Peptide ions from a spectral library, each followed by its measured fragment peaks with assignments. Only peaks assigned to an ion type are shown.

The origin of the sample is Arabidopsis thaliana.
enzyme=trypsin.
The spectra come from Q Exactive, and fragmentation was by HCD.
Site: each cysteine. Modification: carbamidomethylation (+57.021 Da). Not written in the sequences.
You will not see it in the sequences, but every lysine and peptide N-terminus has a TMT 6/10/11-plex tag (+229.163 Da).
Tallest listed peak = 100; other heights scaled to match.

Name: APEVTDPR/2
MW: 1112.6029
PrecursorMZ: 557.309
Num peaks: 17
158.092 1 y1-NH3
175.119 13 y1
227.102 3 int(PE)
230.170 10 tag ion
254.161 3 y2-H2O
255.144 6 y2-NH3
272.171 100 y2
273.212 7 a1
301.207 16 b1
326.168 2 int(PEV)
527.301 5 b3
542.245 5 int(PEVTD)
598.378 1 a4
626.370 3 b4
727.420 3 b5
824.437 1 b6-H2O
842.445 48 b6
Posterior probability: 99%

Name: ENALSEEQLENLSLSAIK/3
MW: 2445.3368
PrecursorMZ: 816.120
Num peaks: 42
200.138 5 int(NL-CO)
217.081 5 int(SE)
226.081 5 int(EN-H2O)
228.133 6 int(NL)
230.170 22 tag ion
240.097 8 int(EQ-H2O)
243.133 10 int(LE)
244.092 5 int(EN)
258.108 11 int(EQ)
259.092 7 int(EE)
346.124 8 int(SEE)
357.177 10 int(LEN)
359.211 6 b1
371.190 4 int(EQL)
376.275 74 y1
473.256 6 b2
474.182 6 int(SEEQ)
489.359 64 y2
544.293 22 b3
560.396 48 y3
647.427 100 y4
657.376 76 b4
726.402 8 b5-H2O
744.410 34 b5
760.512 39 y5
829.529 5 y6-H2O
845.455 5 a6
847.544 74 y6
855.444 6 b6-H2O
873.450 55 b6
960.627 8 y7
974.501 5 a7
1002.493 51 b7
1074.675 15 y8
1102.557 7 a8
1112.544 7 b8-H2O
1130.551 75 b8
1203.714 7 y9
1215.635 4 a9
1243.638 19 b9
1372.680 18 b10
1486.719 7 b11
Posterior probability: 99%